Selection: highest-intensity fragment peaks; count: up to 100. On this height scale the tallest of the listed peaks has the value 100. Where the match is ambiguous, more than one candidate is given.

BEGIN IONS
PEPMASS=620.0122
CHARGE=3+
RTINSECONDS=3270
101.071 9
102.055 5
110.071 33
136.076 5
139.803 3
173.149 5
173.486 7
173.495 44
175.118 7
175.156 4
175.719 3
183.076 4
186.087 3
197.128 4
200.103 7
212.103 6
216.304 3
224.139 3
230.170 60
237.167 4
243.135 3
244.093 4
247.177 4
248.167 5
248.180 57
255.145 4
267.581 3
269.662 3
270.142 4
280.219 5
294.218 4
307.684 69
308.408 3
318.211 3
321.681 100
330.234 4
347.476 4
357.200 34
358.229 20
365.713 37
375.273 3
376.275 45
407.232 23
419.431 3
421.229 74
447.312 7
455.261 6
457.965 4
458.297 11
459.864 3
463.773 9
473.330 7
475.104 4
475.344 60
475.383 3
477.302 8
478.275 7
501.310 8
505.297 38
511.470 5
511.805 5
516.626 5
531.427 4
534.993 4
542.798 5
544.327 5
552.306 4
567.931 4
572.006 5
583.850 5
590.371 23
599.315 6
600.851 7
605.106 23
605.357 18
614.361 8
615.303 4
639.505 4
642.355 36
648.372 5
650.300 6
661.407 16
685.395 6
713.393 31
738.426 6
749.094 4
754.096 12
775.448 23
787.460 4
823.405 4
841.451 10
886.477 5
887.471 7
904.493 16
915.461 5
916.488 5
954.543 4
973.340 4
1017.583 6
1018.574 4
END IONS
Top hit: [TMT6plex]-QFHAQIENADVK[TMT6plex]
Posterior probability: 99%
Molecular formula: C77[13C]8H134N20[15N]2O24
Calculated mass: 1857.0150 Da
Precursor mass error: -0.1 ppm
Backbone bonds with an ion: 11 of 11
Observed mass: 1857.015 Da
Residues the ladder does not order: none
Peak assignments: 101.071 = imm. Q, 102.055 = imm. E, 110.071 = imm. H, 186.087 = internal NA, 200.103 = internal AQ, 230.170 = cleaved tag, 243.135 = internal IE, 244.093 = internal EN, 321.681 = b3++, 330.234 = a1+, 357.200 = b4++, 358.229 = b1+, 376.275 = y1+, 421.229 = b5++, 475.344 = y2+, 477.302 = a2+, 505.297 = b2+, 590.371 = y3+, 599.315 = b8++, 614.361 = a3+, 642.355 = b3+, 661.407 = y4+, 685.395 = a4+, 713.393 = b4+, 775.448 = y5+, 841.451 = b5+, 886.477 = y6-H2O+, 887.471 = y6-NH3+, 904.493 = y6+, 954.543 = b6+, 1017.583 = y7+

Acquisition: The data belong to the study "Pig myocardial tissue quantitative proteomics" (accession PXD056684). Sampled organism(s): Sus scrofa domesticus. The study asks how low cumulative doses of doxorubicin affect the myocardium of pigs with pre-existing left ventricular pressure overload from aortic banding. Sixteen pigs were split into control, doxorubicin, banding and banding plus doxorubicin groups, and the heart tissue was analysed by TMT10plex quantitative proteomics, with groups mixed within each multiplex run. Digestion protease: trypsin. Which instrument and fragmentation? Orbitrap Fusion and HCD.